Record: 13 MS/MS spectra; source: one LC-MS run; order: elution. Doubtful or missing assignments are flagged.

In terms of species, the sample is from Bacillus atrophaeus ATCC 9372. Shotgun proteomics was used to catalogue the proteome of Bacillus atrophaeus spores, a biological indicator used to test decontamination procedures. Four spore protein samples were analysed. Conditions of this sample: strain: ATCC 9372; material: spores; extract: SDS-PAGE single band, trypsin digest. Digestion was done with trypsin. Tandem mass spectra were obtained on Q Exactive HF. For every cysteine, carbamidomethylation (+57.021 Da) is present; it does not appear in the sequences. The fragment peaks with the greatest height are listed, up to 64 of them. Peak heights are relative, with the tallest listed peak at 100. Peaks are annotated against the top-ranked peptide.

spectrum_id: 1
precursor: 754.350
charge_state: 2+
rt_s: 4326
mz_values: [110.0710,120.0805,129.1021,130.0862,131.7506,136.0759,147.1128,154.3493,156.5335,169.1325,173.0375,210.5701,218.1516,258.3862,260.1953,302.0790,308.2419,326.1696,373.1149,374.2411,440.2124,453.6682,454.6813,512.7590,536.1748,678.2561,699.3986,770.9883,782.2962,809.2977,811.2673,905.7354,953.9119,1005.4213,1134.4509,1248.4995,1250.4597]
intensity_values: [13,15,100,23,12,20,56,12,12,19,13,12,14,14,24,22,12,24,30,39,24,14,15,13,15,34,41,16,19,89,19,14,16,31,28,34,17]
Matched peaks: y1-H2O+ at 129.1021, y1-NH3+ at 130.0862, immonium Y at 136.0759, y1+ at 147.1128, y2+ at 260.1953, int(PVE) at 326.1696, y3+ at 374.2411, int(PVEN) at 440.2124, b6+ at 678.2561, y6+ at 699.3986, b7+ at 809.2977, b9+ at 1005.4213, b10+ at 1134.4509, b11+ at 1248.4995
Suggested sequence: M(ox)AE(-h2o)AYNMPVENIK (confidence 60%); alternatively MAE(-h2o)AYNM(ox)PVENIK (confidence 25%); alternatively anything else (confidence 15%)
From protein: Trigger factor (tig, A0ABM5LZT8)
Measured neutral mass: 1506.685 Da

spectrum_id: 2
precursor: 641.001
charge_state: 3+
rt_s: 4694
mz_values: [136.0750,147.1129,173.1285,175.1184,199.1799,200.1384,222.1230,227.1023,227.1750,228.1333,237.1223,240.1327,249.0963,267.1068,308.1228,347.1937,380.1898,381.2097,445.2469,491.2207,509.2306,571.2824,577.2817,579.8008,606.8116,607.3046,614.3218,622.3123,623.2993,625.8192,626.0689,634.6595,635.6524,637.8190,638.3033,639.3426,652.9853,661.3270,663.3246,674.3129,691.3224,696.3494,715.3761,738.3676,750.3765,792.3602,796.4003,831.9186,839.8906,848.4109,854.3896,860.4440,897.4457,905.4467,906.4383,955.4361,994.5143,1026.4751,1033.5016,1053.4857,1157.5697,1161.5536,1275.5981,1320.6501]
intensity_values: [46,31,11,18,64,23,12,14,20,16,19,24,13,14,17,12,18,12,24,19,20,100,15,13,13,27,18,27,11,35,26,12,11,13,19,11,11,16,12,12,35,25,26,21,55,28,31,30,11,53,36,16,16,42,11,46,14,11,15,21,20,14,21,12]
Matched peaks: immonium Y at 136.0750, y1+ at 147.1129, b2-H2O+ at 240.1327, y3+ at 381.2097, precursor-H2O+++ at 634.6595, y12++ at 696.3494, y14++ at 796.4003, y15++ at 831.9186, y9+ at 994.5143, y10+ at 1157.5697, y11+ at 1320.6501
Suggested sequence: EKASLAYYAASRVESFK at M+1 (confidence 75%); alternatively anything else (confidence 25%)
Measured neutral mass: 1919.981 Da (M+1 peak)

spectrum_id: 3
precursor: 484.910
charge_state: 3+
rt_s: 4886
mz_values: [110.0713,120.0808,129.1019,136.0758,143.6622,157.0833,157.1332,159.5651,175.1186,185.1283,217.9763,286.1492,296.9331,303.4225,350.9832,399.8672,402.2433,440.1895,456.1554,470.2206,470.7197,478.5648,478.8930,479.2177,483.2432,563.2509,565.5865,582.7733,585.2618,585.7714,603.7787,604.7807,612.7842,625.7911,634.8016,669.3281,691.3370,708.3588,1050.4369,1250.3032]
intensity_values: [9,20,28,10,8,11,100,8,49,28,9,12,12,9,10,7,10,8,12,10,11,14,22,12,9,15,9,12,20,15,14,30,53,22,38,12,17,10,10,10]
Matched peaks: immonium H at 110.0713, immonium Y at 136.0758, a2+ at 157.1332, y1+ at 175.1186, b2+ at 185.1283, y7++ at 470.2206, y7++ M+1 at 470.7197, y9++ at 585.2618, y10-H2O++ at 625.7911, y10++ at 634.8016, y11++ at 691.3370
Suggested sequence: ALVTELAYLHER and a calcium ion in place of two protons (+37.947 Da), position not fixed by the fragments (confidence 40%); alternatively anything else (confidence 60%)
Measured neutral mass: 1451.708 Da

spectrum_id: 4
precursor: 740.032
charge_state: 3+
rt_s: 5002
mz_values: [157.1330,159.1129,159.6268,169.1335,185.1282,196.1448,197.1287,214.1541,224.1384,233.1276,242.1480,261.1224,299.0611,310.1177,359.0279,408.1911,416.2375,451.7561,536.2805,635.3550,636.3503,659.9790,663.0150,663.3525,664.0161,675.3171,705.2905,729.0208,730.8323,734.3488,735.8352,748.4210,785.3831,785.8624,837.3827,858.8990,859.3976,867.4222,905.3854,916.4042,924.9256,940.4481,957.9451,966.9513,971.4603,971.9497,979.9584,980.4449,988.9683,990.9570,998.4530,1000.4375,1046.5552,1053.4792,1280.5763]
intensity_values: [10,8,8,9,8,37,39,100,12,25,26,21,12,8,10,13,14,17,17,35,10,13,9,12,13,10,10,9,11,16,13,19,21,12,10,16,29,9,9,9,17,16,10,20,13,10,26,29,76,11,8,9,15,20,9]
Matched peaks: a2+ at 214.1541, b2-H2O+ at 224.1384, b2+ at 242.1480, int(PYF) at 408.1911, precursor-NH3+++ at 734.3488, y15++ at 735.8352, y16++ at 785.3831, y17++ at 858.8990, y17++ M+1 at 859.3976, y18++ at 940.4481, b19++ at 979.9584, y19-NH3++ at 980.4449, y19++ at 988.9683
Suggested sequence: QIPYFVGGSADLAGSNKTNIK + a calcium ion in place of two protons (+37.947 Da) (site open) (confidence 40%); alternatively anything else (confidence 60%)
Measured neutral mass: 2217.074 Da

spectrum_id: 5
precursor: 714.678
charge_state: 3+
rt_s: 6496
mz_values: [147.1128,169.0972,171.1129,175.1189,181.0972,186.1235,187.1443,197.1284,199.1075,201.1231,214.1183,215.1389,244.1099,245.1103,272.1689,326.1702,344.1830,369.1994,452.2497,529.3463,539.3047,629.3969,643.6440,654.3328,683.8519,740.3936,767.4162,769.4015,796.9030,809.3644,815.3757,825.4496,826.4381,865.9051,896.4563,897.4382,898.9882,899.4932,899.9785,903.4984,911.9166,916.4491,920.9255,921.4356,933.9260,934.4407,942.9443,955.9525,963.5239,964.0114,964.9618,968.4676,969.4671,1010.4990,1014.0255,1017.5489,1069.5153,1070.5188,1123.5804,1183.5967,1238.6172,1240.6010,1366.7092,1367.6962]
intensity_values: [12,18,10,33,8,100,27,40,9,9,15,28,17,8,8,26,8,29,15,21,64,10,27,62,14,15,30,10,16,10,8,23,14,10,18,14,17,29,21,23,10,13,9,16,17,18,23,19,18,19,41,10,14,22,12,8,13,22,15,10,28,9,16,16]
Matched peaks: y1+ at 147.1128, a2+ at 186.1235, b2+ at 214.1183, y4+ at 452.2497, y18+++ at 643.6440, y15++ at 809.3644, b8-NH3+ at 825.4496, y16++ at 865.9051, y18-H2O++ at 955.9525, y18++ at 964.9618
Suggested sequence: NVPTIGFLAHVDTATDFTGK with a calcium ion in place of two protons (+37.947 Da); the site is not settled (confidence 40%); alternatively anything else (confidence 60%)
Measured neutral mass: 2141.012 Da

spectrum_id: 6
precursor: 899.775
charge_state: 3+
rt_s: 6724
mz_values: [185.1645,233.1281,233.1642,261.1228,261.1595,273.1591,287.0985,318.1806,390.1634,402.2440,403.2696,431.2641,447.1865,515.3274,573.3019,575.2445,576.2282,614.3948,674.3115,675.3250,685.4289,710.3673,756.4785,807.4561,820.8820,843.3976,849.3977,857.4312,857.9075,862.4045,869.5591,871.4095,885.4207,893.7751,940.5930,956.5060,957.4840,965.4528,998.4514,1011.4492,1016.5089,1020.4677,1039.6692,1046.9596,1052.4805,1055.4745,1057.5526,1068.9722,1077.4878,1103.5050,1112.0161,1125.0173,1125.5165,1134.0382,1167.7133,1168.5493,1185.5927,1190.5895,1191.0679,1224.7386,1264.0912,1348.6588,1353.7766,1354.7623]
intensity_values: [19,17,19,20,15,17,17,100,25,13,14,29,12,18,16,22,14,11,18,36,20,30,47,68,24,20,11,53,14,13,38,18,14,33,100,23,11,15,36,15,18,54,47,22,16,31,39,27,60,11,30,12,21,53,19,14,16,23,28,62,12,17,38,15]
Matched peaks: b3+ at 318.1806, a4+ at 403.2696, b4+ at 431.2641, y5+ at 573.3019, y6+ at 710.3673, y7+ at 857.4312, precursor-H2O+++ at 893.7751, y8+ at 956.5060, y17-H2O++ at 1011.4492, y17++ at 1020.4677, y9+ at 1057.5526, y18-NH3++ at 1068.9722, y18++ at 1077.4878, y19-H2O++ at 1125.0173, y19-NH3++ at 1125.5165, y19++ at 1134.0382, b20-NH3++ at 1168.5493, y10+ at 1185.5927, y20++ at 1190.5895, y21++ at 1264.0912, y11+ at 1348.6588
Suggested sequence: GLFIINPEGELQYQTVFHNNIGR with a calcium ion in place of two protons (+37.947 Da); the site is not settled (confidence 90%)
From protein: 2-cys peroxiredoxin (BATR1942_04875, A0ABM5LVR2)
Measured neutral mass: 2696.303 Da

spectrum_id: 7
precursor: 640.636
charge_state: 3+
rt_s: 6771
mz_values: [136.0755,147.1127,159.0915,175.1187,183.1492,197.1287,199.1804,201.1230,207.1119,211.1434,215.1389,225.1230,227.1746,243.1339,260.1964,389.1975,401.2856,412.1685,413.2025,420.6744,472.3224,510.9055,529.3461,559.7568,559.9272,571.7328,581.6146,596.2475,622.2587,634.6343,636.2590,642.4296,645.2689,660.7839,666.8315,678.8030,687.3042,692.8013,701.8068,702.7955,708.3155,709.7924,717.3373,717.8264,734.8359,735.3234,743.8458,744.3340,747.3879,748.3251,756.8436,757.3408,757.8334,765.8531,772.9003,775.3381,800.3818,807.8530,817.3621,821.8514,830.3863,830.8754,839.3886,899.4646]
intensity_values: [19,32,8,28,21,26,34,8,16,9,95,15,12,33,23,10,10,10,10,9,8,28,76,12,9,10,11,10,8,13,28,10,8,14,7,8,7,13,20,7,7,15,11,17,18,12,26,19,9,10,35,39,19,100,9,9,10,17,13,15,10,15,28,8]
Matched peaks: immonium Y at 136.0755, y1+ at 147.1127, int(PL-CO) at 183.1492, int(LS) at 201.1230, int(PL) at 211.1434, a2+ at 215.1389, b2-H2O+ at 225.1230, b2+ at 243.1339, y2+ at 260.1964, y13+++ at 510.9055, y14+++ at 559.9272, precursor-H2O+++ at 634.6343, y11++ at 660.7839, y12-H2O++ at 708.3155, y6+ at 747.3879, y13-H2O++ at 756.8436, y13-NH3++ at 757.3408, y13++ at 765.8531, y14-H2O++ at 830.3863, y14-NH3++ at 830.8754, y14++ at 839.3886
Suggested sequence: ELFPLSDYGLTEQEIK and a calcium ion in place of two protons (+37.947 Da), position not fixed by the fragments (confidence 40%); alternatively anything else (confidence 60%)
Measured neutral mass: 1918.886 Da

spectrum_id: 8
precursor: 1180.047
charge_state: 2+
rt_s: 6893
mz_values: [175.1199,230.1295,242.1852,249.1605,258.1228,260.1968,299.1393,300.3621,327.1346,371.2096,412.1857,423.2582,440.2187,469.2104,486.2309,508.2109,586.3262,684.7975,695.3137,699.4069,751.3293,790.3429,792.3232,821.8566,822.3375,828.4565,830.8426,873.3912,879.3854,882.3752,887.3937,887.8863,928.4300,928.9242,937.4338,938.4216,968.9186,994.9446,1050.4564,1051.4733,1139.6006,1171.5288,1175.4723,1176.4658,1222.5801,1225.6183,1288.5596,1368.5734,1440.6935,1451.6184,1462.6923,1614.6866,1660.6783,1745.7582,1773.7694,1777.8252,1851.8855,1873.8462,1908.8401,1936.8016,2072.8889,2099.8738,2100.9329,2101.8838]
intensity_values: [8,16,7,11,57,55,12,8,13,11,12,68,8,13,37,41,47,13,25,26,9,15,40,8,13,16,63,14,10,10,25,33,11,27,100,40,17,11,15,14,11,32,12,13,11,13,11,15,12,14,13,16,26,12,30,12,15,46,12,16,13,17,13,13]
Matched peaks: a2+ at 230.1295, y2-H2O+ at 242.1852, b2+ at 258.1228, y2+ at 260.1968, int(YY-CO) at 299.1393, int(YY) at 327.1346, b3+ at 371.2096, y3+ at 423.2582, int(LYY) at 440.2187, b4+ at 508.2109, y4+ at 586.3262, y5+ at 699.4069, b7+ at 790.3429, y6+ at 828.4565, y16++ at 994.9446, y17++ at 1051.4733, precursor-NH3++ at 1171.5288, y9+ at 1225.6183, b12+ at 1368.5734, y11+ at 1440.6935, b14+ at 1660.6783, b15+ at 1773.7694, y15+ at 1851.8855, a16+ at 1908.8401, b16+ at 1936.8016, b17+ at 2099.8738
Suggested sequence: WALDPANESQYAYELYYIK with a sodium ion in place of a proton (+21.982 Da); the site is not settled (confidence 90%)
From protein: Oligopeptide ABC transporter (Binding lipoprotein) (BATR1942_03350, A0ABM5LUU7)
Measured neutral mass: 2358.079 Da

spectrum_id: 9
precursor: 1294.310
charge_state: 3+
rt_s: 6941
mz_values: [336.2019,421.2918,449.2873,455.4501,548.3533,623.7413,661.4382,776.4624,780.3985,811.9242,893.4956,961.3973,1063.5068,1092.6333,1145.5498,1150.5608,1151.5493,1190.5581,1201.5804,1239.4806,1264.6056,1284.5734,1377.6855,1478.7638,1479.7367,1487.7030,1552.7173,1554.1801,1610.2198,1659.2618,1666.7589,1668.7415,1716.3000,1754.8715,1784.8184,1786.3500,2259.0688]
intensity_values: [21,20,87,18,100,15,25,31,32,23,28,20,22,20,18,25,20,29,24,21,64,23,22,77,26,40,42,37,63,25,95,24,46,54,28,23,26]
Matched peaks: int(VHV) at 336.2019, a4+ at 421.2918, b4+ at 449.2873, b5+ at 548.3533, b6+ at 661.4382, b7+ at 776.4624, y6+ at 780.3985, y7+ at 893.4956, b19++ at 1063.5068, y9+ at 1150.5608, b21++ at 1201.5804, y10+ at 1264.6056, y11+ at 1377.6855, y12+ at 1478.7638, y26++ at 1552.7173, y27++ at 1610.2198, y28++ at 1666.7589, y29++ at 1716.3000, y14+ at 1754.8715, y30++ at 1784.8184, y18+ at 2259.0688
Suggested sequence: VIVHVIDMSGLEGRDPYEDYLTINQELSQYNLR at M+1 (confidence 90%)
Elemental formula: C171H267N45O56S
From protein: GTPase Obg (obgE, A0ABM5LZJ7)
Measured neutral mass: 3879.908 Da (M+1 peak)

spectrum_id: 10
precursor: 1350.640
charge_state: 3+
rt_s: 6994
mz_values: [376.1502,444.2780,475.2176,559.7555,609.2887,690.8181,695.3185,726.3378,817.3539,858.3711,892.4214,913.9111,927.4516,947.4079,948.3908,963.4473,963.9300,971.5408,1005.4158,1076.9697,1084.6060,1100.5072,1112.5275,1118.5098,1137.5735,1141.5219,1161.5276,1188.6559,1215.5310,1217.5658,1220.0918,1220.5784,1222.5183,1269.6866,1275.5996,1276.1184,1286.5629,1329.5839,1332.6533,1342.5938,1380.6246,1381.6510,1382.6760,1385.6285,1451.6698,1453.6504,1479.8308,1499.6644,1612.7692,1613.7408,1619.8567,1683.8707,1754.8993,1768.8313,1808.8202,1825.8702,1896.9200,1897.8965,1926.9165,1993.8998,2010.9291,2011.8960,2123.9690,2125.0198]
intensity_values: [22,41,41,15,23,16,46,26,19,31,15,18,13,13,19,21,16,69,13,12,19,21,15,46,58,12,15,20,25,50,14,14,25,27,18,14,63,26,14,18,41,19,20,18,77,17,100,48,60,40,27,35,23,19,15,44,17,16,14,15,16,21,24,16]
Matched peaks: int(PDY) at 376.1502, y4+ at 475.2176, b10++ at 559.7555, b11++ at 609.2887, b12++ at 690.8181, y6+ at 695.3185, b13++ at 726.3378, b7+ at 817.3539, y7+ at 858.3711, b16++ at 913.9111, b8+ at 948.3908, b17++ at 963.4473, b9+ at 1005.4158, y9+ at 1100.5072, y21++ at 1112.5275, b10+ at 1118.5098, b21++ at 1141.5219, b22-NH3++ at 1161.5276, y10+ at 1215.5310, b11+ at 1217.5658, b24++ at 1276.1184, y11+ at 1286.5629, b12+ at 1380.6246, b26++ at 1382.6760, y12+ at 1385.6285, b13+ at 1451.6698, y13+ at 1499.6644, y14+ at 1612.7692, y16+ at 1768.8313, b16-H2O+ at 1808.8202, y17+ at 1825.8702, y18+ at 1896.9200, y19-H2O+ at 1993.8998, y19+ at 2011.8960, y20+ at 2125.0198
Suggested sequence: HGDQIHEMGIVYAPDYVIN(deam)AGGVINVADELYGYNADR (confidence 60%); alternatively HGDQIHEMGIVYAPDYVINAGGVINVADELYGYNADR at M+1 (confidence 30%)
From protein: Leucine dehydrogenase (BATR1942_10345, A0ABM5LYN3)
Measured neutral mass: 4048.898 Da

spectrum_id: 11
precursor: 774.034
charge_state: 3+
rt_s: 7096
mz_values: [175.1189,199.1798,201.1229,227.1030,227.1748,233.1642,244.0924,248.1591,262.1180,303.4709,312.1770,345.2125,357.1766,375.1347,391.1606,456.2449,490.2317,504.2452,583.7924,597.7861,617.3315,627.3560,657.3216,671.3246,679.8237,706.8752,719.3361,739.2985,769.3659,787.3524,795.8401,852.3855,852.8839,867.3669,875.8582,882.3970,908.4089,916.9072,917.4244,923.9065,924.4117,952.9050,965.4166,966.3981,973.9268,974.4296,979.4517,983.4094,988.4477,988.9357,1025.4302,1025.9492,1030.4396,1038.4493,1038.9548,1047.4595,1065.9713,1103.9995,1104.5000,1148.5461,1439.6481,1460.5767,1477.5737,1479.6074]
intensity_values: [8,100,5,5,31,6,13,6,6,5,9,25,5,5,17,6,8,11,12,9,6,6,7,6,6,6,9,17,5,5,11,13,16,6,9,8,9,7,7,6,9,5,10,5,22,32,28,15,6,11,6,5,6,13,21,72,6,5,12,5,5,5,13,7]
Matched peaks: a2+ at 199.1798, int(EP) at 227.1030, b2+ at 227.1748, int(NE) at 244.0924, y2+ at 248.1591, int(FN) at 262.1180, y3+ at 345.2125, int(NEI) at 357.1766, int(MNE) at 375.1347, int(FNE) at 391.1606, y4-H2O+ at 456.2449, y8++ at 490.2317, int(IFNE) at 504.2452, b5+ at 617.3315, y6+ at 719.3361, y12++ at 739.2985, y13++ at 795.8401, y14++ at 852.3855, y14++ M+1 at 852.8839, y7+ at 882.3970, y15++ at 916.9072, y16-NH3++ at 965.4166, y16++ at 973.9268, y16++ M+1 at 974.4296, y8+ at 979.4517, y17-H2O++ at 1038.4493, y17-NH3++ at 1038.9548, y17++ at 1047.4595, y18++ at 1103.9995, y18++ M+1 at 1104.5000, y12-NH3+ at 1460.5767
Suggested sequence: LIFNEILPESFPYMNEPTK plus a calcium ion in place of two protons (+37.947 Da), site not determined (confidence 90%)
From protein: DNA-directed RNA polymerase subunit beta' (rpoC, A0ABM5M3F4)
Measured neutral mass: 2319.080 Da

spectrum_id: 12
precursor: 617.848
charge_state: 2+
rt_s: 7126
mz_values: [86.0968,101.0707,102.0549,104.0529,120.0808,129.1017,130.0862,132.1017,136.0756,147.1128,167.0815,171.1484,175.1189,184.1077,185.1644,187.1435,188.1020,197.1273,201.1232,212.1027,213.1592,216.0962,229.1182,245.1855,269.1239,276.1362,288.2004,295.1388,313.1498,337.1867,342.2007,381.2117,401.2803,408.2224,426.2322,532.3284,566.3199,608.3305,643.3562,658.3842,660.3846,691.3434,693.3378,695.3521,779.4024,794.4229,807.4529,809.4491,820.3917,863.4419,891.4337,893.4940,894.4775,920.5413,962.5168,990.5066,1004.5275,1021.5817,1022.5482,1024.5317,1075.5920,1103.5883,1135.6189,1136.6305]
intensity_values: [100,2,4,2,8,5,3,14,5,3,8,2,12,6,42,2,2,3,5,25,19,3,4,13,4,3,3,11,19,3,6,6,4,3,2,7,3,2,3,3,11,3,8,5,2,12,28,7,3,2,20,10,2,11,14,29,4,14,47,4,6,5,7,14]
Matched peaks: immonium L/I at 86.0968, immonium E at 102.0549, y1+ at 132.1017, a2+ at 185.1644, int(VE-CO) at 201.1232, b2+ at 213.1592, int(VE) at 229.1182, y2+ at 245.1855, b3+ at 342.2007, y5+ at 566.3199, y6+ at 695.3521, y7+ at 794.4229, b7+ at 820.3917, a8+ at 863.4419, b8+ at 891.4337, y8+ at 893.4940, a9+ at 962.5168, b9+ at 990.5066, y9-H2O+ at 1004.5275, y9+ at 1022.5482, a10+ at 1075.5920, b10+ at 1103.5883
Suggested sequence: LVEVVEEAVII, carrying a sodium ion in place of a proton (+21.982 Da) at an undetermined site (confidence 90%)
From protein: Small ribosomal subunit protein uS17 (rpsQ, A0ABM5M414)
Measured neutral mass: 1233.681 Da

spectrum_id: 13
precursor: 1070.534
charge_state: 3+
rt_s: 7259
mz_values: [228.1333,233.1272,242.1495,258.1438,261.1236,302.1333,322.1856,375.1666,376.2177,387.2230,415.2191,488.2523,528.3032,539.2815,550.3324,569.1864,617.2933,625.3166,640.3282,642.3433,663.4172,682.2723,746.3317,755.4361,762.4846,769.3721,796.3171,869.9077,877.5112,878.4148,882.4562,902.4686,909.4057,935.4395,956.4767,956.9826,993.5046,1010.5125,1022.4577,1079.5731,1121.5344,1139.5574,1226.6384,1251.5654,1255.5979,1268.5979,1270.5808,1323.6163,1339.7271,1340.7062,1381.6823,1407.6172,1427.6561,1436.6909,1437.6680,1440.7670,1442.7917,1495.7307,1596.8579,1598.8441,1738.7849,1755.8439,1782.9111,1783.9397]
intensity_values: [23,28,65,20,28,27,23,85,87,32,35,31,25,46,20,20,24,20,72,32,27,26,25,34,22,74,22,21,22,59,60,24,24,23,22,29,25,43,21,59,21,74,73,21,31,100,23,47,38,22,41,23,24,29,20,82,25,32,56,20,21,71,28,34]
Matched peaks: b2+ at 242.1495, int(GVT) at 258.1438, y4+ at 550.3324, y5+ at 663.4172, y6+ at 762.4846, y7+ at 877.5112, y9+ at 1079.5731, y10+ at 1226.6384, y11+ at 1339.7271, y12+ at 1440.7670, y14+ at 1596.8579
Suggested sequence: QIITGSVGFDDYEWGVTLFSDDVLQFKK at M+2 (confidence 90%)
Elemental formula: C149H219N33O46
From protein: Coproheme decarboxylase (chdC, A0ABN3ZEB8)
Measured neutral mass: 3208.580 Da (M+2 peak)